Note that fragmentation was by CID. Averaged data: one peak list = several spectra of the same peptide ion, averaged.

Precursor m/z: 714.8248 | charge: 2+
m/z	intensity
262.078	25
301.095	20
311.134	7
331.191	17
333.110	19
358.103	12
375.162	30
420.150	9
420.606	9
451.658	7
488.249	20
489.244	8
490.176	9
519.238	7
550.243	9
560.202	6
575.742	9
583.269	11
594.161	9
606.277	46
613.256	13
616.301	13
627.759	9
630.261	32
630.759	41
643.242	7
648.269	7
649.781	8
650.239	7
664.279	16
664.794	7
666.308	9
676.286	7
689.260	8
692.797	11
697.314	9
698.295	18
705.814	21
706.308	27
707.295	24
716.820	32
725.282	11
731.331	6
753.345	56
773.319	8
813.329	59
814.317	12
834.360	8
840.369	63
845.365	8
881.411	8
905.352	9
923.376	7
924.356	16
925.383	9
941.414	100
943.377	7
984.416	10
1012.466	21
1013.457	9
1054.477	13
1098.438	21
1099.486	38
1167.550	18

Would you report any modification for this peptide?
Yes, the peptide has carbamidomethylation on C2 and deamidation on N6.

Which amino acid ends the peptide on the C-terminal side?
Lysine [K].

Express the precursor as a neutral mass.
The calculation (m/z − 1.00728) × 2 returns 1427.635 Da.

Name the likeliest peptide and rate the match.
TC[Carbamidomethyl]LLQN[Deamidated]DHDPSK
Posterior probability: 99%

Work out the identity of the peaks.
331.191: y3; 583.269: y5; 698.295: y6; 813.329: y7; 941.414: y8; 1054.477: y9; 1167.550: y10; 664.279: y11^2; 262.078: b2; 375.162: b3; 488.249: b4; 616.301: b5; 731.331: b6; 1098.438: b9; 923.376: y8-H2O; 924.356: y8-NH3; 519.238: y9-NH3^2; 575.742: y10-NH3^2; 705.814: precursor-H2O^2; 706.308: precursor-NH3^2